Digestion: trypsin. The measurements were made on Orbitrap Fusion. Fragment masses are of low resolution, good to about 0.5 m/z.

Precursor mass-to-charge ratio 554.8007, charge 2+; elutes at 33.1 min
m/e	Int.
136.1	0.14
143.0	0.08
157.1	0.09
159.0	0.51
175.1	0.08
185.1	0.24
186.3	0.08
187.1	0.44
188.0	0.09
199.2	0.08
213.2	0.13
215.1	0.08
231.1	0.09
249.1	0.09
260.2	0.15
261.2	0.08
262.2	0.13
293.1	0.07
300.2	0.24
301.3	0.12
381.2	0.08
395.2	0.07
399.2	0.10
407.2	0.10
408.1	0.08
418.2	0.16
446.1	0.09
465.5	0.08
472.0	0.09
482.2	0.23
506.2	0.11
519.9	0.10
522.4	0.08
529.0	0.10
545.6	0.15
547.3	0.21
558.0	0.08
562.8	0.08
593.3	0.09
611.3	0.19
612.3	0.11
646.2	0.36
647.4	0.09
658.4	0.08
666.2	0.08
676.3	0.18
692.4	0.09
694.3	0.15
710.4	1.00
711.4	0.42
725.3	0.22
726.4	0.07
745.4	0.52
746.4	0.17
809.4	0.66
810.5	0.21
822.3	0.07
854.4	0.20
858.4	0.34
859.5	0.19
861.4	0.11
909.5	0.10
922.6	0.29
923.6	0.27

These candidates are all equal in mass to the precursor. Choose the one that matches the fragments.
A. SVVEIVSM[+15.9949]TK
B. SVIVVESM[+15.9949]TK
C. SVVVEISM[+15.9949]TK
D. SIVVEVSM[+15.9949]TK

B, SVIVVESM[+15.9949]TK.

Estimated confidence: 99%
Annotated peaks: a2 = 159.0, b2 = 187.1, b3 = 300.2, b4-H2O = 381.2, y3 = 395.2, b4 = 399.2, y4 = 482.2, y5 = 611.3, y6 = 710.4, y6 iso1 = 711.4, y7 = 809.4, y7 iso1 = 810.5, b8 = 861.4, y8 = 922.6